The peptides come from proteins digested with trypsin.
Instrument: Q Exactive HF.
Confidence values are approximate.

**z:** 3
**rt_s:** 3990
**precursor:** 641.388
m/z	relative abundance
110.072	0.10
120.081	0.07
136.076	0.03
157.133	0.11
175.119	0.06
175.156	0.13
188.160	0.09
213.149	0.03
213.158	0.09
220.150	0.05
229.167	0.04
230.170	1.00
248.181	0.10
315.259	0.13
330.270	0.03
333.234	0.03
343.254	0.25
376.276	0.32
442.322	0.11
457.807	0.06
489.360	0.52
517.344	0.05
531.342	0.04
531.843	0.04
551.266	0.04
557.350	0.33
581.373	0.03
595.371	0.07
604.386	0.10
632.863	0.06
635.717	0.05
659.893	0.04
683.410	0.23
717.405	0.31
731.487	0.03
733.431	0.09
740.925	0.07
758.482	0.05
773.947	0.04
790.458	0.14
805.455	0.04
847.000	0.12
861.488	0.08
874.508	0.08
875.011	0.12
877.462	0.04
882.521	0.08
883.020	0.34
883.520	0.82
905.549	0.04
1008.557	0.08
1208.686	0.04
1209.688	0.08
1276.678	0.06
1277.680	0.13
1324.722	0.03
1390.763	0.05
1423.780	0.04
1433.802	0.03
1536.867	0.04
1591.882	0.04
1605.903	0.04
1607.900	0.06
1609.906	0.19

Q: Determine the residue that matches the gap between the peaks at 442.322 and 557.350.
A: The residue mass of aspartate (D) is 115.027, which matches the gap of 115.028.

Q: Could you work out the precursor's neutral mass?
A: In daltons, 1921.142, from (m/z − 1.00728) × 3.

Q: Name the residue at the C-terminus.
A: Residue: lysine (K).

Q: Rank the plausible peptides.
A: (+229.16)-LVDK(+229.16)FQEDIK(+229.16) - 99%

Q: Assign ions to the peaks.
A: 120.081 is imm. F; 230.170 is tag ion; 315.259 is a1; 343.254 is b1; 376.276 is y1; 442.322 is b2; 457.807 is b4^2+; 489.360 is y2; 531.342 is b5^2+; 531.843 is b5^2+ M+1; 557.350 is b3; 595.371 is b6^2+; 604.386 is y3; 635.717 is precursor-NH3^3+; 659.893 is b7^2+; 683.410 is y7^2+; 717.405 is b8^2+; 733.431 is y4; 740.925 is y8^2+; 773.947 is b9^2+; 790.458 is y9^2+; 861.488 is y5; 1008.557 is y6; 1433.802 is b8

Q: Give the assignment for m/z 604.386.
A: That's y3 at m/z 604.386, in other words the last 3 residues (DIK), charge 1+.

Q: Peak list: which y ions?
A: y1, y2, y3, y4, y5, y6, y7, y8 and y9.